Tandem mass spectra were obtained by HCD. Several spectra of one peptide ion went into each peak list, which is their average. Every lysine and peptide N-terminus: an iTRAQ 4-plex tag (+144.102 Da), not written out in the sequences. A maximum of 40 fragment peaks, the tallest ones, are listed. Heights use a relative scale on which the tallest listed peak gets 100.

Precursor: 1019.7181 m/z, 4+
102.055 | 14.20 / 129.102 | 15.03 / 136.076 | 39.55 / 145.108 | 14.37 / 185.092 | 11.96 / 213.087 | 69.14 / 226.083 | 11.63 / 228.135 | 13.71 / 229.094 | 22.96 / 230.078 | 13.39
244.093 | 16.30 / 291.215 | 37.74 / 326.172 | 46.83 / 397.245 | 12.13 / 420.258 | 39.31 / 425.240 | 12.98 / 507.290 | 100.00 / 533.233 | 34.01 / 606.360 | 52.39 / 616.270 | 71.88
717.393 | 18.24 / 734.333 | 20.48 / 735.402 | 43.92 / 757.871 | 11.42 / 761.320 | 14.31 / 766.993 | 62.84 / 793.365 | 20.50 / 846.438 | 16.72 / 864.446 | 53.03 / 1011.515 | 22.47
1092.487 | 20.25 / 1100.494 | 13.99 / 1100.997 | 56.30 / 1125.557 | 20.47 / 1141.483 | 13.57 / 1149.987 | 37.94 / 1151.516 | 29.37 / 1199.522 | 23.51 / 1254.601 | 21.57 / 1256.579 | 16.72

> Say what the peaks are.
immonium E (102.055) | whole tag (145.108) | PD-CO internal (185.092) | PD internal (213.087) | EN-H2O internal (226.083) | ND internal (230.078) | EN internal (244.093) | PDL internal (326.172) | y2 (420.258) | VPDL internal (425.240) | y3 (507.290) | b4 (533.233) | y4 (606.360) | b5-H3PO4 (616.270) | y5-H2O (717.393) | y5 (735.402) | b11-H3PO4²⁺ (757.871) | b17³⁺ (766.993) | y6-H2O (846.438) | y6 (864.446) | y7 (1011.515) | b17-H3PO4²⁺ (1100.997) | y8 (1125.557) | b17-NH3²⁺ (1141.483) | b17²⁺ (1149.987) | b18²⁺ (1199.522) | y9 (1254.601) | b20-H3PO4²⁺ (1256.579)

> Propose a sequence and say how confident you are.
#1 ESGDT(ph)PKREEDEQEANDVPDLVENFEEVSKE (0.98)

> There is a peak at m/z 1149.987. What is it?
The signal at m/z 1149.987 corresponds to b17²⁺, namely the first 17 residues (ESGDTPKREEDEQEAND), charge 2+.